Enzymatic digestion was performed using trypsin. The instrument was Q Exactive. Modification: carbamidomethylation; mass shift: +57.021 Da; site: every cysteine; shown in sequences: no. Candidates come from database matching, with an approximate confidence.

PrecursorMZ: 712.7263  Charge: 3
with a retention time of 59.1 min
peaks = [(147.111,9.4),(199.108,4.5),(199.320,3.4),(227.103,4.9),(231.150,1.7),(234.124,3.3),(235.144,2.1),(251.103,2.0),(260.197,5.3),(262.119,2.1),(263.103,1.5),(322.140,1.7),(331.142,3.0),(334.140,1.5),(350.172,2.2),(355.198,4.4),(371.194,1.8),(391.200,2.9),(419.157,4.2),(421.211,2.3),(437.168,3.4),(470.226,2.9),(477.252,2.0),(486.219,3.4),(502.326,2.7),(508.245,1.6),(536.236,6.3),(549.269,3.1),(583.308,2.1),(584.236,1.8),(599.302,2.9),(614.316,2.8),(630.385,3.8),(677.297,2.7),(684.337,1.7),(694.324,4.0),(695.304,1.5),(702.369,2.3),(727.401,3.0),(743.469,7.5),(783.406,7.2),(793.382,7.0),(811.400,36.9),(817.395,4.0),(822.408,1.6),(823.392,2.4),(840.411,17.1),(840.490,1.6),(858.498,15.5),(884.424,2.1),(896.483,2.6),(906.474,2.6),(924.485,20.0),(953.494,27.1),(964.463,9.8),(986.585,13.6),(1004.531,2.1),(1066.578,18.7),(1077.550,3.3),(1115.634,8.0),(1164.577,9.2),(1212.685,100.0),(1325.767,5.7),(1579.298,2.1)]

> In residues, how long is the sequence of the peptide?
Number of residues: 18.

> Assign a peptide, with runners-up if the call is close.
KFDASYVIPEKDLQEIIK, probability 99%

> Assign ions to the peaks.
ion	m/z
y1	147.111
internal PE-28	199.108
internal PE	227.103
internal SY	251.103
y2	260.197
internal FD	263.103
internal ASY	322.140
internal FDA	334.140
internal SYV	350.172
internal PEK	355.198
internal LQE	371.194
b3	391.200
internal ASYV	421.211
internal DASY	437.168
internal PEKD	470.226
internal DLQE	486.219
y4	502.326
b5	549.269
internal PEKDL	583.308
y5	630.385
b6-18	694.324
b6-17	695.304
y6	743.469
a7	783.406
b7-18	793.382
b7	811.400
y7-18	840.490
y7	858.498
b8-18	906.474
b8	924.485
y8	986.585
y17^2	1004.531
y9	1115.634
y10	1212.685
y11	1325.767

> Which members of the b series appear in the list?
b3, b5, b7 and b8.